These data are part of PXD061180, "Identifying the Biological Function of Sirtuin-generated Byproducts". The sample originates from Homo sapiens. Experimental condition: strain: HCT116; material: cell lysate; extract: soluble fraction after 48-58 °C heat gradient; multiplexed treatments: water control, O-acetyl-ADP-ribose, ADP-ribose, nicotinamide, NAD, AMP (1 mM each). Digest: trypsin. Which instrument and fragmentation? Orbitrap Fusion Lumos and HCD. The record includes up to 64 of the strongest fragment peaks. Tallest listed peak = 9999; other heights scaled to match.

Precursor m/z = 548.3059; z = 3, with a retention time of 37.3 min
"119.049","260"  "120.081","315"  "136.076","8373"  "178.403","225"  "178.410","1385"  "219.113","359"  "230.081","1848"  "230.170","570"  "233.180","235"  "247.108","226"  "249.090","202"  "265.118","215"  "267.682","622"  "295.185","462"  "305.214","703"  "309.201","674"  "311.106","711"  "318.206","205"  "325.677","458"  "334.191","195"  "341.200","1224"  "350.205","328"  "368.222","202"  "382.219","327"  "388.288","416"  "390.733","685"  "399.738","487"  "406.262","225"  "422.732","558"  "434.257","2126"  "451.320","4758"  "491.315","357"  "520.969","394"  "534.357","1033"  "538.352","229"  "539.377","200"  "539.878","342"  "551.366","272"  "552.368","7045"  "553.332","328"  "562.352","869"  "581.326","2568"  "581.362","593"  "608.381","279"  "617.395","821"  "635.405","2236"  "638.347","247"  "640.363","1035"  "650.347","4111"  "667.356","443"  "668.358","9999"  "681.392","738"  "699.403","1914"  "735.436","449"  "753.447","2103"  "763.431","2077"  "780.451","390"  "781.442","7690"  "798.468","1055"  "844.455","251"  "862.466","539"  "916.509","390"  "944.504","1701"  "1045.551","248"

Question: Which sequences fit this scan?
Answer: (tmtpro)-EFSIYM(ox)TK(tmtpro) (confidence 99%)

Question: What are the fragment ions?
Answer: 120.081 [F immonium], 136.076 [Y immonium], 249.090 [int. M(ox)T], 267.682 [y(2)-H2O²⁺], 305.214 [cleaved tag], 311.106 [int. YM(ox)], 318.206 [y(3)-CH4SO²⁺], 341.200 [y(3)-H2O²⁺], 350.205 [y(3)²⁺], 406.262 [a(1)], 422.732 [y(4)-H2O²⁺], 434.257 [b(1)], 451.320 [y(1)], 534.357 [y(2)-H2O], 552.368 [y(2)], 553.332 [a(2)], 581.326 [b(2)], 635.405 [y(3)-CH4SO], 640.363 [a(3)], 650.347 [b(3)-H2O], 668.358 [b(3)], 681.392 [y(3)-H2O], 699.403 [y(3)], 753.447 [a(4)], 763.431 [b(4)-H2O], 781.442 [b(4)], 798.468 [y(4)-CH4SO], 844.455 [y(4)-H2O], 862.466 [y(4)], 916.509 [a(5)], 944.504 [b(5)], 1045.551 [y(6)-NH3]

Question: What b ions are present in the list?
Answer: b1, b2, b3, b4 and b5.